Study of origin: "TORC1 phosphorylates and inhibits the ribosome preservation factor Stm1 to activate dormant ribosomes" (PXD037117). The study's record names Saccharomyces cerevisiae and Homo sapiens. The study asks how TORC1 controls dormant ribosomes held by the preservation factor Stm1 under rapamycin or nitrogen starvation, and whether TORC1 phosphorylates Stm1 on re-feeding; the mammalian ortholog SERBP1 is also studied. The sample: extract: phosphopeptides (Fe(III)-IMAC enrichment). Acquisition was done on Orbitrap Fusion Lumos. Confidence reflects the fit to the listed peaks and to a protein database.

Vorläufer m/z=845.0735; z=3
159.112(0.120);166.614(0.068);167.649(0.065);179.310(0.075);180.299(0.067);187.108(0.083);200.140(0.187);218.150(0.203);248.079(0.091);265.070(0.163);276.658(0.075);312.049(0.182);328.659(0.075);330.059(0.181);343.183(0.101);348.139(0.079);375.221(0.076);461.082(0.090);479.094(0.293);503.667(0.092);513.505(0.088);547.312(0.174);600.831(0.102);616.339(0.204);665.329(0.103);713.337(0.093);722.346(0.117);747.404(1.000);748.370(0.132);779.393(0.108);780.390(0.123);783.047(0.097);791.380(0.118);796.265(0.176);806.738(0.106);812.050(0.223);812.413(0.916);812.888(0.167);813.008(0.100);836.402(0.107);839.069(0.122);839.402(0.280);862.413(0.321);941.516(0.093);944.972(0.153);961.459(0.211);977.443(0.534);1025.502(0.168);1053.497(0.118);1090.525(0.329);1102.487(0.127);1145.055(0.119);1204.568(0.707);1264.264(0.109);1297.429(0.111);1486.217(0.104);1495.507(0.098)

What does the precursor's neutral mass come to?
Result 2532.199 Da; calc: (m/z − 1.00728) × 3.

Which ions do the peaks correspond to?
218.150 is y2 +AK; 547.312 is y5 +ESL; 791.380 is y7 +ED; 862.413 is y8 +A; 977.443 is y9 +D; 1090.525 is y10 +L; 1204.568 is y11 +N; 748.370 is y13²⁺ +YK; 812.888 is y14²⁺ +E; 783.047 is y20³⁺; 812.050 is y21³⁺ +S; 187.108 is b2 +VS; 665.329 is b11²⁺; 722.346 is b12²⁺ +N; 836.402 is b14²⁺ +LD; 200.140 is y2-H2O; 961.459 is y17-H3PO4²⁺; 1025.502 is y18-H3PO4²⁺; 616.339 is b11-H3PO4²⁺; 713.337 is b12-H2O²⁺; 944.972 is b17-H3PO4²⁺; 1145.055 is b21-H3PO4²⁺; 159.112 is a2; 812.413 is precursor-H3PO4³⁺; 839.069 is precursor-H2O³⁺; 839.402 is precursor-NH3³⁺

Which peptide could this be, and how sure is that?
VSAKKT[+79.9663]VDEYKNLDAEDESLAK
Match confidence: high, 98%